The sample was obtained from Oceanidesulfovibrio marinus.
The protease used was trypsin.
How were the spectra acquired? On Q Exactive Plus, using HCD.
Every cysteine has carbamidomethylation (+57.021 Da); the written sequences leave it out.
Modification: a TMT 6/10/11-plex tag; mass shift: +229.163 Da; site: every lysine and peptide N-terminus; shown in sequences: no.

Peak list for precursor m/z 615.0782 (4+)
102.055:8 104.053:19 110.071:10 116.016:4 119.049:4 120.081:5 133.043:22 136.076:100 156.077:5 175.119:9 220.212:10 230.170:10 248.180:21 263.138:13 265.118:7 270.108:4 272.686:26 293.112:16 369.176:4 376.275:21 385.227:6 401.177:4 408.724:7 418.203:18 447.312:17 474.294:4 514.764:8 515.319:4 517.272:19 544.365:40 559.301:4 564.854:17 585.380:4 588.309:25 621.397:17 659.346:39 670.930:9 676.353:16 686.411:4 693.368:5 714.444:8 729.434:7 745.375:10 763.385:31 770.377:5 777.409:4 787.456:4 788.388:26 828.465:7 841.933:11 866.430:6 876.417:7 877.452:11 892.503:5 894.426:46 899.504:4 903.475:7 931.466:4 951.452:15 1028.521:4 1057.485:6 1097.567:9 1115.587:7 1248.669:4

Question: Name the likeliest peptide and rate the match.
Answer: LDASIYLQDHPAEACPAK (confident, 99%)

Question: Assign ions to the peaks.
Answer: 376.275: y1; 447.312: y2; 544.365: y3; 272.686: y3++; 729.434: b5; 892.503: b6; 1248.669: b9; 693.368: b10++; 777.409: b12++; 841.933: b13++; 877.452: b14++; 369.176: int(PAEA); 102.055: imm(E); 110.071: imm(H); 133.043: imm(C(cam)); 136.076: imm(Y); 230.170: tag ion
Probably co-isolated: MLSDSMYEAAVNER, charge 3, m/z 615.63; its peaks: 175.119: y1; 418.203: y3; 474.294: b2; 517.272: y4; 588.309: y5; 659.346: y6; 676.353: b4; 763.385: b5; 788.388: y7; 894.426: b6; 951.452: y8; 1057.485: b7